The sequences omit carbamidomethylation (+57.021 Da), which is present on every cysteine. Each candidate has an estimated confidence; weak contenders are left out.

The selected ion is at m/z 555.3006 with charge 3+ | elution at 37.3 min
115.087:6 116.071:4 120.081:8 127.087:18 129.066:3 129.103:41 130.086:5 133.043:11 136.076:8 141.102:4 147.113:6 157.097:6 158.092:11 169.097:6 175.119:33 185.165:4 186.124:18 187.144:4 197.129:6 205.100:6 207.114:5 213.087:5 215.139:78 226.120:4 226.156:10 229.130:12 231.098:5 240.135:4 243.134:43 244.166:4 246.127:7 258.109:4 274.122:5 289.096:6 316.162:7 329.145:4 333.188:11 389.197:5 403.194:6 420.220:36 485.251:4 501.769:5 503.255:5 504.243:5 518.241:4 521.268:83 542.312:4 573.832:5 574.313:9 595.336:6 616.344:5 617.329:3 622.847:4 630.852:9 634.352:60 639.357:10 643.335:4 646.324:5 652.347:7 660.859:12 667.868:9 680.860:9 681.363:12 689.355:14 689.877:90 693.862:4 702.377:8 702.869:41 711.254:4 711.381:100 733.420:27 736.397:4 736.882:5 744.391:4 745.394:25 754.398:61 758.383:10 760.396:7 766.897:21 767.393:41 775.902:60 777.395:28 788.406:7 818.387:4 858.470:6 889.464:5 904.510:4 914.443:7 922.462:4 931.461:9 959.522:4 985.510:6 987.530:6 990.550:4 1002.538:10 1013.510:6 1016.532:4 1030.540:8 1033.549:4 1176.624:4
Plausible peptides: {"IETMREK(carb)VLTSSAR": "likely, 70%", "(carb)-IETMREKVLTSSAR": "unlikely, 5%"}
Positional isomers that this scan does not fully resolve.
Observed mass: 1662.880 Da
Assignments under the best match:
ion	m/z
y12++	711.381
y5	521.268
a2	215.139
y13++	775.902
y6	634.352
b2	243.134
y13-NH3++	767.393
y12-NH3++	702.869
y4	420.220
y1	175.119
y7	733.420
b13++	745.394
y13-H2O++	766.897
y11++	660.859
y2-NH3	229.130
y1-NH3	158.092
y3	333.188
a8	1002.538
b7	931.461
b8	1030.540
y12-H2O++	702.377
b5++	316.162
y11-NH3++	652.347
b7-NH3	914.443
b8-NH3	1013.510
y10++	595.336
y4-NH3	403.194
y5-H2O	503.255
y6-H2O	616.344
int. TMR	389.197
int. ET-H2O	213.087
y5-NH3	504.243
b13-NH3++	736.882
int. ET	231.098
y9-NH3	1016.532
int. ETMR	518.241
y6-NH3	617.329

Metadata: In terms of species, the sample is from Bos taurus. Experimental condition: material: commercial serum albumin preparation; commercial source: Sigma-Aldrich; extract: reduced, carbamidomethylated, trypsin digest. Proteolytic enzyme: trypsin. Spectra were recorded on Q Exactive using HCD fragmentation.